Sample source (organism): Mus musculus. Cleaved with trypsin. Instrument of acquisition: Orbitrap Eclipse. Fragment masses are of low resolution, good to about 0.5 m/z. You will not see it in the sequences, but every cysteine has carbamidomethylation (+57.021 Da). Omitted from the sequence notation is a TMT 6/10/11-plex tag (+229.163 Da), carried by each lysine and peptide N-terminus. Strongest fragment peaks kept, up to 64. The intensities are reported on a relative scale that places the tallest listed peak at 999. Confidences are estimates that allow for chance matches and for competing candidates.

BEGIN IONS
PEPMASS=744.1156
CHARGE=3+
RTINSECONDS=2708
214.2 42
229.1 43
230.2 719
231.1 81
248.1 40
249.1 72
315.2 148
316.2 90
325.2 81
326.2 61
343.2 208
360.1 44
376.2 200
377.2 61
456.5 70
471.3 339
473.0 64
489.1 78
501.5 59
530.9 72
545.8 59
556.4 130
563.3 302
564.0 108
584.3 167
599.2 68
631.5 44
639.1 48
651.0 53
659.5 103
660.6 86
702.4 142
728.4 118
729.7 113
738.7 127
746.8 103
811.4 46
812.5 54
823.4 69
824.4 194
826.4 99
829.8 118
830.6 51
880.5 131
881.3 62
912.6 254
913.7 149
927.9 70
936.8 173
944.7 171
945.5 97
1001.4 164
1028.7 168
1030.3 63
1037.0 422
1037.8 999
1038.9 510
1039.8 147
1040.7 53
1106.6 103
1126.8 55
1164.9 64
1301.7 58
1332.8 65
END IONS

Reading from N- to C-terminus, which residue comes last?
The residue is lysine (K).

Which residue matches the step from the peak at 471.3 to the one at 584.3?
A difference of 113.0 is observed; it matches leucine or isoleucine (L/I), residue mass 113.1.

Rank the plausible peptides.
1. IQIGSTFEGRPINVLK (confidence 99%)

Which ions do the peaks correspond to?
a1	315.2
b1	343.2
y1	376.2
y1 isotope	377.2
b2	471.3
a3	556.4
y8++	563.3
b3	584.3
b10-H2O++	651.0
y4	702.4
b5	728.4
b6-H2O	811.4
b6-NH3	812.5
y13++	824.4
y14++	880.5
y6	912.6
y6 isotope	913.7
b15++	927.9
y15++	944.7
b10-NH3	1301.7

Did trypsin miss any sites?
Zero.

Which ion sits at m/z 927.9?
What appears at m/z 927.9 is b15++, namely the first 15 residues (IQIGSTFEGRPINVL), charge 2+.